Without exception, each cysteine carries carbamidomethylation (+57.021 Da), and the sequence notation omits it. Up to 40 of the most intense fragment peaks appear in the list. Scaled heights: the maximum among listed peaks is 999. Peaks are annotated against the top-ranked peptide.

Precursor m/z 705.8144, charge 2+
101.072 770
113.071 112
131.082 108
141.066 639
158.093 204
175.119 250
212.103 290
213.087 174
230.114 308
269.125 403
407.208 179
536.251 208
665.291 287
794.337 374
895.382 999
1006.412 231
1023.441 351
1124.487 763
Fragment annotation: 175.119: y1, 407.208: y3, 536.251: y4, 665.291: y5, 794.337: y6, 895.382: y7, 1023.441: y8, 1124.487: y9, 158.093: y1-NH3, 1006.412: y8-NH3, 141.066: b2-H2O, 269.125: b3-H2O, 131.082: a2, 212.103: int(TQ-H2O), 230.114: int(TQ), 101.072: Q immonium
Shortlist:
- GTQTQTEEEMTR	99%
Modified residues: none | Intensity explained: 96% | Bonds covered: 8 of 11 | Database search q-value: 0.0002 | From protein: Follistatin-related protein 1 (FSTL1, A0A5F5PUZ2) | Residues: 269-280 | Protein's organism: Equus caballus | Observed mass: 1409.614 Da | Order not shown by the fragments: G1-Q3, M10-T11

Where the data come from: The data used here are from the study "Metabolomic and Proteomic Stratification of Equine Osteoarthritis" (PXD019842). The material is from Equus caballus. Experimental condition: material: synovial fluid; extract: ProteoMiner depleted. The enzyme used for digestion was trypsin. The experiment used Q Exactive as its mass spectrometer.